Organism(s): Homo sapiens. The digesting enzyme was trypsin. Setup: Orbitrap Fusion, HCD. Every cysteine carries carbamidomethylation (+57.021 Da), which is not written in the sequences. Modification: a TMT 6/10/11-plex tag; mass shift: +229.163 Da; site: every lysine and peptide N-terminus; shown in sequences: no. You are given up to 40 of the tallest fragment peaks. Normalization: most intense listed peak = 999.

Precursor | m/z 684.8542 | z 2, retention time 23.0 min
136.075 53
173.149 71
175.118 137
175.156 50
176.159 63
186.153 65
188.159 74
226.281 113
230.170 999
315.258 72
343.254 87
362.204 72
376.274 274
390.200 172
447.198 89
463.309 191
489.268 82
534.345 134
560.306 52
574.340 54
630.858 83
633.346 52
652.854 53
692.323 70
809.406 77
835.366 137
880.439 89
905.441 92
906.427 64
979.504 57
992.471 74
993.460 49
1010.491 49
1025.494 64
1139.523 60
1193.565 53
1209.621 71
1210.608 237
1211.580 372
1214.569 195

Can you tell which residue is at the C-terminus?
That is lysine (K).

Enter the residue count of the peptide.
It contains 8 residues.

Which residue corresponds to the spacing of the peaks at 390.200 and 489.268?
The interval measures 99.068 and matches valine (V), residue mass 99.068.

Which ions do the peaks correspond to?
376.274 (y1 +K), 463.309 (y2 +S), 534.345 (y3 +A), 809.406 (y5 +CD), 880.439 (y6 +A), 979.504 (y7 +V), 390.200 (b1 +C), 489.268 (b2 +V), 560.306 (b3 +A), 835.366 (b5 +CD), 362.204 (a1), 230.170 (whole tag)

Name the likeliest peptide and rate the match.
CVACDASK
How sure: 99%

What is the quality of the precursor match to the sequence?
We calculate m/z 684.8544, so the error is -0.3 ppm.